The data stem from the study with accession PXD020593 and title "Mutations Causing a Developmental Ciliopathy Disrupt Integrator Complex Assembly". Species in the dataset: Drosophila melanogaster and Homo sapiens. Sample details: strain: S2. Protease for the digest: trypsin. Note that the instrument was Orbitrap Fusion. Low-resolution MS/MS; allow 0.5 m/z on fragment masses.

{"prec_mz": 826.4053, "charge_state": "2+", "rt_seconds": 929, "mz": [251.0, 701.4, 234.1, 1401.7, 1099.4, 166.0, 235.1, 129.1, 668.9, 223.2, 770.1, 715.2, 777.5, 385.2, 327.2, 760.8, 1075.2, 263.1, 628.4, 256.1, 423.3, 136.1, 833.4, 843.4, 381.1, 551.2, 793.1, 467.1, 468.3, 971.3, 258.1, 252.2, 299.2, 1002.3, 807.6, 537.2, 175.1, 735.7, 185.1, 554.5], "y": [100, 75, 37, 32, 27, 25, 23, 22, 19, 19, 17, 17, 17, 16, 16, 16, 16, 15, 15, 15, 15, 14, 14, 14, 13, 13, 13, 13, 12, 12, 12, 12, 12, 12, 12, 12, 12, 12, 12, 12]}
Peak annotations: 175.1: y1; 223.2: a2; 251.0: b2; 701.4: y13(2+); 770.1: y14(2+); 833.4: y8; 1002.3: b9-18; 1401.7: y13
Likeliest peptide: LHPNDIENSGSAELR
Assignment confidence: 90%
Lower-ranked matches: -
Formula: C68H110N22O26 | Theoretical neutral mass: 1650.7962 Da | Precursor error: -0.1 ppm | Matched intensity: 36% | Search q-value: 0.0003 | Protein: rRNA biogenesis protein RRP5 (Rrp5, Q9VC94) | Protein positions: 934-948 | Order not fixed by the main ion series: P3-E7, N8-L14